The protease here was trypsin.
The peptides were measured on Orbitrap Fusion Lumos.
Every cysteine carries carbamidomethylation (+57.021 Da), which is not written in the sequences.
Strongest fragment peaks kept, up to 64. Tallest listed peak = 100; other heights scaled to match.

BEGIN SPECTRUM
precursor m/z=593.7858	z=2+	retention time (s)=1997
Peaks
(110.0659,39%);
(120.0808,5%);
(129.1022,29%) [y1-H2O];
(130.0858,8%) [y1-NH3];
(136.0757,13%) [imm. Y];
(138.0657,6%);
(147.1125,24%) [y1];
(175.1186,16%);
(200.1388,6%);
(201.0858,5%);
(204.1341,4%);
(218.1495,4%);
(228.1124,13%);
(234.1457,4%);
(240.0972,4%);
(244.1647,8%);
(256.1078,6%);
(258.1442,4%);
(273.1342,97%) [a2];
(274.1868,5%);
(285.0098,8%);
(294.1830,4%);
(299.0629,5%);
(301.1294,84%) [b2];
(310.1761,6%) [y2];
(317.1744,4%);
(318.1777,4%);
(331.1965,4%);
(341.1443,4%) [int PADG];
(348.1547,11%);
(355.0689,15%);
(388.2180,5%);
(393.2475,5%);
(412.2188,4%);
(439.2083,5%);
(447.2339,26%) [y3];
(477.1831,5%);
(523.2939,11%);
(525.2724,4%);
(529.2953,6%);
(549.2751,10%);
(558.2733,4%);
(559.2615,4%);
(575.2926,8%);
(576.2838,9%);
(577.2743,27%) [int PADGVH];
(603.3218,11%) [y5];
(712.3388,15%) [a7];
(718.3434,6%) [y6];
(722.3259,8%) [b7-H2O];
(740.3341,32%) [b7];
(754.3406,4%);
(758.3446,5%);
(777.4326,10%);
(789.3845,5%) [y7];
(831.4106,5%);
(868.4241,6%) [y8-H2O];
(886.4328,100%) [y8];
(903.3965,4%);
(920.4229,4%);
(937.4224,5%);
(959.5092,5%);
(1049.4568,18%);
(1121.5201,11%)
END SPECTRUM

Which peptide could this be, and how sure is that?
HYPADGVHYK (firm)